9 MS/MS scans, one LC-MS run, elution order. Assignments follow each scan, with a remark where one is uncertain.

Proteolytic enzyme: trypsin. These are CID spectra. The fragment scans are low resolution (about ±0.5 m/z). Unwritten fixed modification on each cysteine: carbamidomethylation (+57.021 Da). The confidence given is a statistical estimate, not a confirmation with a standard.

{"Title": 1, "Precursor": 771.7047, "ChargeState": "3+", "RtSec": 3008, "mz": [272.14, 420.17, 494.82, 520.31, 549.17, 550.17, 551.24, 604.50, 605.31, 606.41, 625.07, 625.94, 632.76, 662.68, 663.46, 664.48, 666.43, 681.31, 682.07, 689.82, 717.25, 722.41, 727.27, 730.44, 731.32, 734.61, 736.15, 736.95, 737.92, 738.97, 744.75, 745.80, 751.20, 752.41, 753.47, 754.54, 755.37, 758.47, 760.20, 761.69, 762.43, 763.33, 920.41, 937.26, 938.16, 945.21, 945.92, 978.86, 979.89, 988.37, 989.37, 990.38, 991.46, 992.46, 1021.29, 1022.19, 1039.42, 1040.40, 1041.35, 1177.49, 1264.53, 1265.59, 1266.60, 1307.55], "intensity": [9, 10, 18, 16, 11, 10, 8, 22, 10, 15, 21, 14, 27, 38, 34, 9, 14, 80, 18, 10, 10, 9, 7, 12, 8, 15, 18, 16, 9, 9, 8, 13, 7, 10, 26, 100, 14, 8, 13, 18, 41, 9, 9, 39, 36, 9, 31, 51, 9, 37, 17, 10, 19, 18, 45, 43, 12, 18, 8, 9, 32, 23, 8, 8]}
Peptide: SLDPPDRPVAYIPENTCDPR as its M+1 isotope
Confidence in the match: moderate
Not ruled out: none
Neutral mass: 2312.092 Da (M+1 peak)
Fragment annotation:
ion	m/z
y2	272.14
y8^2+	494.82
b11^2+	606.41
b6	625.07
y10^2+	632.76
b12^2+	662.68
y17^3+	666.43
y6	762.43
y8	988.37
y8 iso1	989.37
b18^2+	1021.29
y10	1264.53
y10 iso1	1265.59
b12-17	1307.55

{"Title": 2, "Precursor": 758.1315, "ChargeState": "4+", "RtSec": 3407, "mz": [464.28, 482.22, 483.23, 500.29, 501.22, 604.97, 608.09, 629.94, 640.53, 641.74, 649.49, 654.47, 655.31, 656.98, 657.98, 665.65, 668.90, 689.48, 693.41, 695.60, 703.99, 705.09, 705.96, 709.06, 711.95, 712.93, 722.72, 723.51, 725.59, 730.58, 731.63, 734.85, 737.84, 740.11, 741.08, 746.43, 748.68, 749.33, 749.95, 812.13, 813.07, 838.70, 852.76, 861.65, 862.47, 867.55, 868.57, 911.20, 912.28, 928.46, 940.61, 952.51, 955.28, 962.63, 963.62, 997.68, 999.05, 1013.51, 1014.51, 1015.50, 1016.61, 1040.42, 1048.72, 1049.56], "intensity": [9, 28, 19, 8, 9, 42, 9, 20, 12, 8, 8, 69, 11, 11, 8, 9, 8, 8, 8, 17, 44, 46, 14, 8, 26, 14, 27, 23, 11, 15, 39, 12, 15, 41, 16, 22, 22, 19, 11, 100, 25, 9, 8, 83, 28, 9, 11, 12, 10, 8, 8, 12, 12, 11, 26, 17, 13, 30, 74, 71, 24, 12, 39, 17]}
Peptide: VLVHPYQAQGDVVVTSEDGVAMVESDRK as its M+1 isotope
Confidence in the match: weak
Not ruled out: none
Neutral mass: 3028.497 Da (M+1 peak)
Fragment annotation:
ion	m/z
b11^2+	604.97
b12^2+	654.47
b13^2+	703.99
y21^3+	731.63
y15^2+	812.13
y16^2+	861.65
y17^2+	911.20

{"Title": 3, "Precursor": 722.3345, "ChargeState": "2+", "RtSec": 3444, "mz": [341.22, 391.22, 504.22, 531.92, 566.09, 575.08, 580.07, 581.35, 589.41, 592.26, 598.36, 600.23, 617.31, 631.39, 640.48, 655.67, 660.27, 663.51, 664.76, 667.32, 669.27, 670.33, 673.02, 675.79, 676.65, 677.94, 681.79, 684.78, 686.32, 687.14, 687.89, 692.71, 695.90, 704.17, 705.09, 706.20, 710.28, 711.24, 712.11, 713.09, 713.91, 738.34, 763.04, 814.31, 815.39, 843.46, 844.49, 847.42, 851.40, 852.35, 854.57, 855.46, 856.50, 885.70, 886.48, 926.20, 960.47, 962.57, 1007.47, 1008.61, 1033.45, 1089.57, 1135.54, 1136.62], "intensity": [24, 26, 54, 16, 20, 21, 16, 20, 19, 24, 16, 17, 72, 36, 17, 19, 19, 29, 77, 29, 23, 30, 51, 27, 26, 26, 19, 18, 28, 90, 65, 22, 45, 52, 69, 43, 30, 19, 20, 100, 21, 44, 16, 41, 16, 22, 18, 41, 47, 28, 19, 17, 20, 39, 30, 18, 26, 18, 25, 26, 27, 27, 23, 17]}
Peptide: FCQGVLATMEMR as its M+1 isotope
Confidence in the match: very strong
Not ruled out: none
Modified residues: only the fixed ones
Monoisotopic mass: 1441.6516 Da
Neutral mass: 1442.654 Da (M+1 peak)
Fragment annotation:
ion	m/z
y9^2+	504.22
y4	566.09
b5-17	575.08
b5	592.26
y5	667.32
precursor-18^2+	713.09
y6	738.34
y7	851.40
y7 iso1	852.35
y9	1007.47
b9	1008.61
y10	1135.54
y10 iso1	1136.62

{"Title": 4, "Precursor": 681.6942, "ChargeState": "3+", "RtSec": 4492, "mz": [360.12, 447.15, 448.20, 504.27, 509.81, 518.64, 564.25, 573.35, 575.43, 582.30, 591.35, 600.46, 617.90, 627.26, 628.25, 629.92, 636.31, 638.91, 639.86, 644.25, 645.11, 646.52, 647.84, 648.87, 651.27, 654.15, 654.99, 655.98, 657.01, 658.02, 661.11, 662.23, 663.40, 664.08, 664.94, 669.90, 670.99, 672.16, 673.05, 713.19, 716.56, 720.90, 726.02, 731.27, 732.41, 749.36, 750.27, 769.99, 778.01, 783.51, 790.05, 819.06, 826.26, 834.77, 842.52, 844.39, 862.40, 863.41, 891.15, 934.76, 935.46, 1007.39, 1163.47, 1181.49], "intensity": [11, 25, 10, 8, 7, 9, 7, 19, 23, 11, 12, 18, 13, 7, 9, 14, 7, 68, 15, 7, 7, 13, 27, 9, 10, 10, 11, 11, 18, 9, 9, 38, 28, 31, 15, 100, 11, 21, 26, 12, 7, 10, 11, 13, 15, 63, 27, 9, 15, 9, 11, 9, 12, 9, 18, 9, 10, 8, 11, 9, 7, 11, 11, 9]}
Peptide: AGIHPSIIYDIISNAAGSSR as its M+1 isotope
Confidence in the match: strong
Not ruled out: none
Modified residues: none
Monoisotopic mass: 2041.0593 Da
Neutral mass: 2042.061 Da (M+1 peak)
Fragment annotation:
ion	m/z
y12^2+	627.26
y18^3+	638.91
y7-18	644.25
b12^2+	647.84
y7	662.23
y8	749.36
y8 iso1	750.27
b15^2+	783.51
b16^2+	819.06
y9-18	844.39
y9	862.40
b18^2+	891.15
b19^2+	934.76
b9-17	935.46

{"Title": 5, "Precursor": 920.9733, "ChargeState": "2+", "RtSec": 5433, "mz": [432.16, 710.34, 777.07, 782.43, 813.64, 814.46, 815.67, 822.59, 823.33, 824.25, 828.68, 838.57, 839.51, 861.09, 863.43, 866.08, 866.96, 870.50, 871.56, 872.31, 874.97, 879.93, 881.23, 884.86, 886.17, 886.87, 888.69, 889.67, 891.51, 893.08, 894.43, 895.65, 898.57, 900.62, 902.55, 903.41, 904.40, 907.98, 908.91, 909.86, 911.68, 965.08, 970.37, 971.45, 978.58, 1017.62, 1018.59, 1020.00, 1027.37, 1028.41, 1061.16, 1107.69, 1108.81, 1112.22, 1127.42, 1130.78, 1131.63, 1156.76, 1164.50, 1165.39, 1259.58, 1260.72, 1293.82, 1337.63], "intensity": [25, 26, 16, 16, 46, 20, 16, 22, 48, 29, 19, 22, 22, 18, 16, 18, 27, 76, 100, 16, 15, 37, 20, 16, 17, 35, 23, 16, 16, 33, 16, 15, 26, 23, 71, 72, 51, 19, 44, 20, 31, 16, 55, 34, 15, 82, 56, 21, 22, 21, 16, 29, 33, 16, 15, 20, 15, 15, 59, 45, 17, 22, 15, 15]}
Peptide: CYQEEIFGPVLLLMK as its M+1 isotope
Confidence in the match: moderate
Not ruled out: none
Neutral mass: 1839.932 Da (M+1 peak)
Fragment annotation:
ion	m/z
b5	710.34
y7	813.64
y7 iso1	814.46
b6	823.33
b6 iso1	824.25
y8	870.50
precursor-18^2+	911.68
b7	970.37
b7 iso1	971.45
y9	1017.62
y9 iso1	1018.59
b8	1027.37
y10	1130.78
y10 iso1	1131.63

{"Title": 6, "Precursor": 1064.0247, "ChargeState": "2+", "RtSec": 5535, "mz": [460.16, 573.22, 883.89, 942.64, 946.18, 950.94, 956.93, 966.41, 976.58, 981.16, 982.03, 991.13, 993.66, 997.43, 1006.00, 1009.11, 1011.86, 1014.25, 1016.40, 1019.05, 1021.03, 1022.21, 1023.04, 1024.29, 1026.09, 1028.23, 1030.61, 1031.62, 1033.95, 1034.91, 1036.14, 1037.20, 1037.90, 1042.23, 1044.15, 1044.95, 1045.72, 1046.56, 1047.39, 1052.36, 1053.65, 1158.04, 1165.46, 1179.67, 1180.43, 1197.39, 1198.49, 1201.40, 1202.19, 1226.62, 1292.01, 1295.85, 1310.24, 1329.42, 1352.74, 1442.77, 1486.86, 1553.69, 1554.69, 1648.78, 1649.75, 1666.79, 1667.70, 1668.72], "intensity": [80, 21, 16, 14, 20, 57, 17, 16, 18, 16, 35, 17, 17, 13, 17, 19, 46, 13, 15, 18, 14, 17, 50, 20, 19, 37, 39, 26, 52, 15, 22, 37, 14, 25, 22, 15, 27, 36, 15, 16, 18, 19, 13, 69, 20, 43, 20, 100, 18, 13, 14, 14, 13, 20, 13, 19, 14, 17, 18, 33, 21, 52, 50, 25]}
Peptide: TILENILMDSMYEIPDTK as its M+1 isotope
Confidence in the match: moderate
Not ruled out: none
Neutral mass: 2126.035 Da (M+1 peak)
Fragment annotation:
ion	m/z
y4	460.16
y5	573.22
y11	1329.42
y12	1442.77
b13	1553.69
b13 iso1	1554.69
b14-18	1648.78
b14	1666.79
b14 iso1	1667.70

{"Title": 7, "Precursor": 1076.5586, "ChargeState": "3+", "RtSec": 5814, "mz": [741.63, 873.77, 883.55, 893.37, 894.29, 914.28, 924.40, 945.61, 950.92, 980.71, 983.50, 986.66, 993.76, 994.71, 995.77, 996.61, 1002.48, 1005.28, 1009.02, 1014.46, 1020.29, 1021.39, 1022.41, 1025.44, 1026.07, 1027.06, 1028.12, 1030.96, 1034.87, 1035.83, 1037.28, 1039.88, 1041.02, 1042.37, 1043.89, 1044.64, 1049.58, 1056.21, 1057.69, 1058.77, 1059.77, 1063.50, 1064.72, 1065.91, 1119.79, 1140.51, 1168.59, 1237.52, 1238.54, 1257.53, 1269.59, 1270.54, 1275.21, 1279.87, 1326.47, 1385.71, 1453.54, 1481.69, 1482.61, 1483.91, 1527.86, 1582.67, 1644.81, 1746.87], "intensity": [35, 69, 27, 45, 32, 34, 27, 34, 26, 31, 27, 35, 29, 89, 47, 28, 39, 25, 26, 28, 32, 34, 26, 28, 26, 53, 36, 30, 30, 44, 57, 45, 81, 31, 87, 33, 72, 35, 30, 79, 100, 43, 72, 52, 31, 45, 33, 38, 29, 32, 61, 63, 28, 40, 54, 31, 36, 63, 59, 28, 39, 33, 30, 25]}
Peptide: ALFDELPGPHLVLEITPFPVGTLTESDYR as its M+1 isotope
Confidence in the match: strong
Not ruled out: none
Modified residues: none
Monoisotopic mass: 3225.6598 Da
Neutral mass: 3226.654 Da (M+1 peak)
Fragment annotation:
ion	m/z
b16^2+	873.77
y7	883.55
y27-18^3+	1009.02
b19^2+	1043.89
y10	1140.51
y11	1237.52
y11 iso1	1238.54
y23^2+	1269.59
b24^2+	1279.87
y24^2+	1326.47
y13	1481.69
y13 iso1	1482.61
y14	1582.67
b15	1644.81

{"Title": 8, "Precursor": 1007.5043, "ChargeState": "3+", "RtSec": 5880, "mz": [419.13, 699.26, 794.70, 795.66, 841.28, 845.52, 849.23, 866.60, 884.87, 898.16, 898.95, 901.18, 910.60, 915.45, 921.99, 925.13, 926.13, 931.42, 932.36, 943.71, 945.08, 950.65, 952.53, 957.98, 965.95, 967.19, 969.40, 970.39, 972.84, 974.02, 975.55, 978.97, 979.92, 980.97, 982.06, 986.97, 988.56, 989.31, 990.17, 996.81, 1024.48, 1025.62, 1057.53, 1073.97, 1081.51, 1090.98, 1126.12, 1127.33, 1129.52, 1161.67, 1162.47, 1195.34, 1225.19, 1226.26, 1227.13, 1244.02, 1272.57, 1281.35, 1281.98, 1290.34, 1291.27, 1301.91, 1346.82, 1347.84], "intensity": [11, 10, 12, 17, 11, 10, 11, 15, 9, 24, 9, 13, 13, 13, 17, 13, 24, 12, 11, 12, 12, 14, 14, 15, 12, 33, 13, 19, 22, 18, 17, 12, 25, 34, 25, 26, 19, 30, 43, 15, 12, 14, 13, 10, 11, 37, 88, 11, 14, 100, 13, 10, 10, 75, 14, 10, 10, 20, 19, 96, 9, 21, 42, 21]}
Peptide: AVSALQEAAESYLVGLFEDTNLCAIHAK
Confidence in the match: strong
Not ruled out: none
Modified residues: only the fixed ones
Monoisotopic mass: 3019.4961 Da
Error: -1.7 ppm
Neutral mass: 3019.491 Da
Specificity: one end was not made by the enzyme
Fragment annotation:
ion	m/z
y6 or b7	699.26
b9	841.28
b17-18^2+	866.60
y16^2+	901.18
y25^3+	921.99
b10-18	952.53
b10	970.39
b11	1057.53
y19^2+	1090.98
y20^2+	1126.12
y21^2+ or b22^2+	1161.67
y22^2+	1226.26
y23^2+	1290.34
y24^2+	1346.82

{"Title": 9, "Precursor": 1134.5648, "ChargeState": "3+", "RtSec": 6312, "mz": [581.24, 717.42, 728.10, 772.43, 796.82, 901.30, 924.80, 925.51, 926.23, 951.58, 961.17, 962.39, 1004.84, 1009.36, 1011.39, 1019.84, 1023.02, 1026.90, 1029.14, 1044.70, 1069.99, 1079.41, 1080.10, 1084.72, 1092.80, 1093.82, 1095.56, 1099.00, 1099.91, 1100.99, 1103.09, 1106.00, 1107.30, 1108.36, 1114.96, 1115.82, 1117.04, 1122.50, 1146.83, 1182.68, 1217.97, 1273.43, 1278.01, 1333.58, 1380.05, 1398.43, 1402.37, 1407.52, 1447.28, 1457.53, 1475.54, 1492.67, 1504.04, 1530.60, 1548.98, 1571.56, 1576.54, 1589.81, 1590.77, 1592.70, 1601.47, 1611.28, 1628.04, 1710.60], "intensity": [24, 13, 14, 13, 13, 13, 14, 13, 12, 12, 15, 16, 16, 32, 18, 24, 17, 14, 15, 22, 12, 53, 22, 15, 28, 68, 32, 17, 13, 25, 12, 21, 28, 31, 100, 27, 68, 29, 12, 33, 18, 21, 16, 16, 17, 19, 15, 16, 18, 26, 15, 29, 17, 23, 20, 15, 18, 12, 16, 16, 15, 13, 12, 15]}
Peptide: unidentified
Neutral mass: 3400.673 Da